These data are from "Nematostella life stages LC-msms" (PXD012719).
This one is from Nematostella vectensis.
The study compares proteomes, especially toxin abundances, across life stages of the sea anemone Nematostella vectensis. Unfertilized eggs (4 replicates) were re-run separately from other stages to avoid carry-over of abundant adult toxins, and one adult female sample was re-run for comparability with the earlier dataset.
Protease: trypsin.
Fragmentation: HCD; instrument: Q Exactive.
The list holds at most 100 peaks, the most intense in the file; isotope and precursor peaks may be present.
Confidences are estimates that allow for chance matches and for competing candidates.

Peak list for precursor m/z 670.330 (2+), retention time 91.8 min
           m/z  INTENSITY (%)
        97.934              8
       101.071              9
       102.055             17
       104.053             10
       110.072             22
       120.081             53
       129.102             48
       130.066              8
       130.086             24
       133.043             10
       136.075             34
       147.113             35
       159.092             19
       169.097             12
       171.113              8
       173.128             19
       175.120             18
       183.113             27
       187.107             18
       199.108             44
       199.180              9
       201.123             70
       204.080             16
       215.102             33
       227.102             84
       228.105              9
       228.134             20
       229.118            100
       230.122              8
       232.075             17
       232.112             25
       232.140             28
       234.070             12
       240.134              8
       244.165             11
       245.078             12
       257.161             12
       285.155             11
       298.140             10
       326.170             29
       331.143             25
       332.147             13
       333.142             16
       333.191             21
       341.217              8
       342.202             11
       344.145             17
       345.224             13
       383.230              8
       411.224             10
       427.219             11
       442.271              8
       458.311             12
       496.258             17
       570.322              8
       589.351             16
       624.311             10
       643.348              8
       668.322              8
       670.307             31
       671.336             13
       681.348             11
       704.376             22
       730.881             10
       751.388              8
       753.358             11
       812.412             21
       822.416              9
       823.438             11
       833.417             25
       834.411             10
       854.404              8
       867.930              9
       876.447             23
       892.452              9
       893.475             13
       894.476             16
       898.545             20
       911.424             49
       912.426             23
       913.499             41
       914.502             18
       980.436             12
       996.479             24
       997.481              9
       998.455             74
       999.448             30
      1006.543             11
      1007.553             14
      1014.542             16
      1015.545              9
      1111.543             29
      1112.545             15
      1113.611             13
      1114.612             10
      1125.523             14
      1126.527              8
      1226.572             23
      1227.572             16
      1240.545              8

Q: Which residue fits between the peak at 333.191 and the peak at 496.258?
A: Observed difference: 163.067. Matching residue: tyrosine (Y). Residue mass: 163.063.

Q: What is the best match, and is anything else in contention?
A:
1) IDLSGTEQYWK: almost certain, 99%

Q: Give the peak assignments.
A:
| m/z | ion |
|---|---|
| 101.071 | imm. Q |
| 102.055 | imm. E |
| 129.102 | y1-H2O+ |
| 130.086 | y1-NH3+ |
| 136.075 | imm. Y |
| 147.113 | y1+ |
| 159.092 | imm. W |
| 201.123 | a2+ |
| 229.118 | b2+ |
| 230.122 | b2+ M+1 |
| 333.191 | y2+ |
| 342.202 | b3+ |
| 411.224 | b4-H2O+ |
| 496.258 | y3+ |
| 624.311 | y4+ |
| 753.358 | y5+ |
| 854.404 | y6+ |
| 911.424 | y7+ |
| 912.426 | y7+ M+1 |
| 980.436 | y8-H2O+ |
| 998.455 | y8+ |
| 1111.543 | y9+ |
| 1112.545 | y9+ M+1 |
| 1226.572 | y10+ |
| 1227.572 | y10+ M+1 |

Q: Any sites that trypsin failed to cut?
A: Missed sites: 0.

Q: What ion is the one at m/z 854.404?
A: m/z 854.404: y6+, the last 6 residues (TEQYWK), charge 1+.

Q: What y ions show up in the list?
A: y1, y2, y3, y4, y5, y6, y7, y8, y9 and y10.

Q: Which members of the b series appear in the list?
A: b2 and b3.